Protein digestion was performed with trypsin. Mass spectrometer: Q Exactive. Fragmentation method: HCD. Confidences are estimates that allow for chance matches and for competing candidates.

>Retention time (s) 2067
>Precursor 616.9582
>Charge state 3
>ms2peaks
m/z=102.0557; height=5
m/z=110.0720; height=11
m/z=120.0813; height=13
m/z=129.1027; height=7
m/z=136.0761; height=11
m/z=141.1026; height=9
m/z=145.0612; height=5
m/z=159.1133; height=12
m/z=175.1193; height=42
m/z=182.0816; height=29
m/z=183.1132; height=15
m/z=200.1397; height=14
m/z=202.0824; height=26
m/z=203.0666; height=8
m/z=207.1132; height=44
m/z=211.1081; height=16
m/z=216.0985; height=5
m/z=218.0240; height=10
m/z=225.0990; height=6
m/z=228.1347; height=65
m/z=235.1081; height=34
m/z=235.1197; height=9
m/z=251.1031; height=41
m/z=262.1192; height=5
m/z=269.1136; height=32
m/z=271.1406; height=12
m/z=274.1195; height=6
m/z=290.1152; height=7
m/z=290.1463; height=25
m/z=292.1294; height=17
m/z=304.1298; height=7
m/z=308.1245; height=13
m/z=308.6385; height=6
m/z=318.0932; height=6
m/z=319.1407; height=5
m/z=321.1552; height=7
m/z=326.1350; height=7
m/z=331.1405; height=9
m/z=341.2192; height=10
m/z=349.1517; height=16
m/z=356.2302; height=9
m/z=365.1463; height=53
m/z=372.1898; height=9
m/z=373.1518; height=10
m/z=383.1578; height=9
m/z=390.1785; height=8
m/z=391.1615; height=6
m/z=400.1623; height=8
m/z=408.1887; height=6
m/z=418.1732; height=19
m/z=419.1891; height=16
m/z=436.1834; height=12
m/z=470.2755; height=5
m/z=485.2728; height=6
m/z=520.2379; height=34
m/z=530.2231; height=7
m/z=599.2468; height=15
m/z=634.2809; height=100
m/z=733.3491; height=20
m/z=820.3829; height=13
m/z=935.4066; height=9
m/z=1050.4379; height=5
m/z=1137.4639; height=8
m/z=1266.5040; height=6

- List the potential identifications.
    LNLK[+114.0429]ESDDSVNTEDR (prob. 99%)

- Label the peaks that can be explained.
  102.0557	imm E
175.1193	y1
200.1397	a2
211.1081	b2-NH3
228.1347	b2
290.1463	y2
308.6385	y5-H2O(2+)
318.0932	SDD internal
341.2192	b3
419.1891	y3
470.2755	NLK[+114.0429] internal
485.2728	LK[+114.0429]E internal
520.2379	y4
634.2809	y5
733.3491	y6
820.3829	y7
935.4066	y8
1050.4379	y9
1137.4639	y10
1266.5040	y11

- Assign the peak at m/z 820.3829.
  m/z 820.3829 is y7: the last 7 residues (SVNTEDR), charge 1+.

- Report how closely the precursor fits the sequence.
  The computed m/z is 616.9572; the error is therefore +1.7 ppm.